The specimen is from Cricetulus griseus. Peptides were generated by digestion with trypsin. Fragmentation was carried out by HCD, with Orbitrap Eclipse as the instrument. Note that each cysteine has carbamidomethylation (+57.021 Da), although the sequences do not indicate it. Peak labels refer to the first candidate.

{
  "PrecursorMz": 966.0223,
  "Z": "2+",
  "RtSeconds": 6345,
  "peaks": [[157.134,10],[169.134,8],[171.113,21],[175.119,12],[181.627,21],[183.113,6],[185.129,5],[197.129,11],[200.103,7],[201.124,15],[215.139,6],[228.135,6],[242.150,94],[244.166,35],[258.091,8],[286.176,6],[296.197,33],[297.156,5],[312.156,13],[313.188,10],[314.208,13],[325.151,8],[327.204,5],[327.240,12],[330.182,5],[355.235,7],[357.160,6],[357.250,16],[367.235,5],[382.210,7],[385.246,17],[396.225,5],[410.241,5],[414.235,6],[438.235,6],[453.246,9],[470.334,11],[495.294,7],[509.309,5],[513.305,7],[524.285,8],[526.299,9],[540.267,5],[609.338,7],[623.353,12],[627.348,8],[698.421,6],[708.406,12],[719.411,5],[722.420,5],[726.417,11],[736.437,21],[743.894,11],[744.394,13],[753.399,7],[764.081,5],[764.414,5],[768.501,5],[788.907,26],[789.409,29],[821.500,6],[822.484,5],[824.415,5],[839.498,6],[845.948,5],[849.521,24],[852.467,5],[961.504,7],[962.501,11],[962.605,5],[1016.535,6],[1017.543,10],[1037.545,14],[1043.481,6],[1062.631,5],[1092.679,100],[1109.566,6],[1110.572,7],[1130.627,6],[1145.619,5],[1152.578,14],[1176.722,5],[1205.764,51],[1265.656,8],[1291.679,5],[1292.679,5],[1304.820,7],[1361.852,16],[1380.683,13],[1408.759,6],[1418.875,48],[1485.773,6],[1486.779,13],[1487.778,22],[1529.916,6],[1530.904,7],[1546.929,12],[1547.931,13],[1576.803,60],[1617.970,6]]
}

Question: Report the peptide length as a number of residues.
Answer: The peptide is 18 residues long.

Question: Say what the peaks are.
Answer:
- 753.399: y6
- 852.467: y7 +V
- 1037.545: y9 +GQ
- 1152.578: y10 +D
- 1265.656: y11 +L
- 1380.683: y12 +D
- 1576.803: y14 +PV
- 788.907: y14 2+
- 171.113: b2 +GI
- 242.150: b3 +A
- 355.235: b4 +I
- 1292.679: b13
- 327.240: a4
- 312.156: PVD internal
- 540.267: PVDLD internal
- 789.409: y14 2+ isotope

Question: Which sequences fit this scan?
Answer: GIAIPVDLDGQVNTLFMK, confident
Probable second peptide in the scan: VTIAQGGVLPNIQAVLLPK (2+, m/z 966.09): b2 201.124, y2 244.166, b3 314.208, y3 357.250, b4 385.246, y4 470.334, b5 513.305, b7 627.348, b8 726.417, y7 768.501, b9 839.498, y10 1092.679, y11 1205.764, y13 1361.852, y14 1418.875, y15 1546.929, y16 1617.970